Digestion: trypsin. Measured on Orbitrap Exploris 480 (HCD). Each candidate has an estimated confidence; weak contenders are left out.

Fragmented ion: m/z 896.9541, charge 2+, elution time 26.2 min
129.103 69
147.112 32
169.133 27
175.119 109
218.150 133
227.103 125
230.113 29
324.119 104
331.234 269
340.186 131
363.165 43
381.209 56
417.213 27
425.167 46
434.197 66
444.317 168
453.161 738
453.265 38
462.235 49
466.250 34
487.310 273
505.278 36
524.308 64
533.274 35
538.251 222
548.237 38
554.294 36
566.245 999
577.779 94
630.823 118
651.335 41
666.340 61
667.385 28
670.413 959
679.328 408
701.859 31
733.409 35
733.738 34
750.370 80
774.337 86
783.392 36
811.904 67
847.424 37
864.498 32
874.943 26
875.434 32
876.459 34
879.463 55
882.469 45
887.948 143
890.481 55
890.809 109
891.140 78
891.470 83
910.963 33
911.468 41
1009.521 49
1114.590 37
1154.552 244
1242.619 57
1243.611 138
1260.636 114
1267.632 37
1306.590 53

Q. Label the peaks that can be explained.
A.
  175.119 y1+ +R
  487.310 y4+ +GVR
  466.250 y8++
  1260.636 y11+ +PMT
  630.823 y11++
  666.340 y12++ +A
  701.859 y13++ +A
  783.392 y14++ +Y
  811.904 y15++ +G
  847.424 y16++ +A
  462.235 b5+
  533.274 b6+ +A
  1306.590 b13+
  1242.619 y11-H2O+
  1243.611 y11-NH3+
  505.278 a6+
  887.948 parent-H2O++

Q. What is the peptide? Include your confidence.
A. VAGYAAPMTSLEDGVRR 99%

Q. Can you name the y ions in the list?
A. y1, y4, y8, y11, y12, y13, y14, y15 and y16.